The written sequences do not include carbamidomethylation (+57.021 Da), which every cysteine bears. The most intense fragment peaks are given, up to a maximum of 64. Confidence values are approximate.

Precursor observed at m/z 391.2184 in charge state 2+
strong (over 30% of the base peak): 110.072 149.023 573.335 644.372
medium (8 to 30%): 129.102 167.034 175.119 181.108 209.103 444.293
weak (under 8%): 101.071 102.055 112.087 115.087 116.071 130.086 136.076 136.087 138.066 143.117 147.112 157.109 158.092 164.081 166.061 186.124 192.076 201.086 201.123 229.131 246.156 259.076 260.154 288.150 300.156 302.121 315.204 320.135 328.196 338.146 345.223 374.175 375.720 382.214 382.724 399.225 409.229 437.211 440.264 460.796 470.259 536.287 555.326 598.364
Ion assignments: 175.119 -> y1 +R | 246.156 -> y2 +A | 345.223 -> y3 +V | 444.293 -> y4 +V | 573.335 -> y5 +E | 644.372 -> y6 +A | 209.103 -> b2 +HA | 338.146 -> b3 +E | 437.211 -> b4 +V | 536.287 -> b5 +V | 157.109 -> y1-H2O | 158.092 -> y1-NH3 | 229.131 -> y2-NH3 | 328.196 -> y3-NH3 | 555.326 -> y5-H2O | 320.135 -> b3-H2O | 181.108 -> a2 | 382.214 -> prec-H2O++ | 201.086 -> AE internal | 300.156 -> AEV internal | 399.225 -> AEVV internal | 102.055 -> imm E | 110.072 -> imm H | 112.087 -> imm R-NH3
Candidates, best first:
1. HAEVVAR (99%)
Formula: C33H56N12O10
Error: -2.5 ppm
Matched intensity: 63%
Protein's organism: Mus musculus
Observed mass: 780.422 Da
Order taken from the database: none

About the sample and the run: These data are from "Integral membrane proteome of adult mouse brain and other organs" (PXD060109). The biological material was derived from Mus musculus. Conditions of this sample: genotype: wild type; material: spleen; extract: integral membrane fraction (carbonate-extracted); time: adult. Protease: trypsin.